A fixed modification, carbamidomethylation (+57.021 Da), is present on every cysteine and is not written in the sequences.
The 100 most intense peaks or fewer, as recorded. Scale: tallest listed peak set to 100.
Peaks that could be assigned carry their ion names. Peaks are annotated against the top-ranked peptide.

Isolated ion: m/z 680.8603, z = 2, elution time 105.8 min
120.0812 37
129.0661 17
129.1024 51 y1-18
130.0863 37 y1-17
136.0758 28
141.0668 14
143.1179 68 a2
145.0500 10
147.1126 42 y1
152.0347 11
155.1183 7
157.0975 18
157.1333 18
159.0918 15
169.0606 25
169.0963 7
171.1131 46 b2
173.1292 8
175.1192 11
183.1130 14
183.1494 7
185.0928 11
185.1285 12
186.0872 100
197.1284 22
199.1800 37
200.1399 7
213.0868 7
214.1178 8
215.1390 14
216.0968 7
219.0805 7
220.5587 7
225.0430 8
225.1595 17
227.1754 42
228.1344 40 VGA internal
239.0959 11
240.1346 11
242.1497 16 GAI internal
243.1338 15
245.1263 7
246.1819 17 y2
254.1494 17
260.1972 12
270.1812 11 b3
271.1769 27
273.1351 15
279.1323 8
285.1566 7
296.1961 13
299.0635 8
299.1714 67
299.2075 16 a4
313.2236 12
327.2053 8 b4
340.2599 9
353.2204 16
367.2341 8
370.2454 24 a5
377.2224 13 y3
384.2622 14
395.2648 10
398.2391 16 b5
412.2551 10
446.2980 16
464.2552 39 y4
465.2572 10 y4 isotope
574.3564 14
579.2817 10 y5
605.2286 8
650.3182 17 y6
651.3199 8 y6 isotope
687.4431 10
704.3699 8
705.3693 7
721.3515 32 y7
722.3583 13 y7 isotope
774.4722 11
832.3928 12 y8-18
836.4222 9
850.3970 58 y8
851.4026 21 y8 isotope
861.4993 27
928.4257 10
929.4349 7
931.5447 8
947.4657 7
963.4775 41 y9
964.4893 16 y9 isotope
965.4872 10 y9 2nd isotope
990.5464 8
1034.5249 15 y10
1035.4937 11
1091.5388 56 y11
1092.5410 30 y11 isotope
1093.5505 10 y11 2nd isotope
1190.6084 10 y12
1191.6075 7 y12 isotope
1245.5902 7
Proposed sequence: GLVGAIEAADSMVK
Estimated confidence: 0.99
Molecular formula: C58H101N15O20S
Explained intensity: 45%
Cleavages seen: 12 of 13
Order not shown by the fragments: G1-L2

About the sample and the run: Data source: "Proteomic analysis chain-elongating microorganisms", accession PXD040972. For digestion, trypsin was used. Peptides were fragmented with HCD and the spectra were recorded on Q Exactive.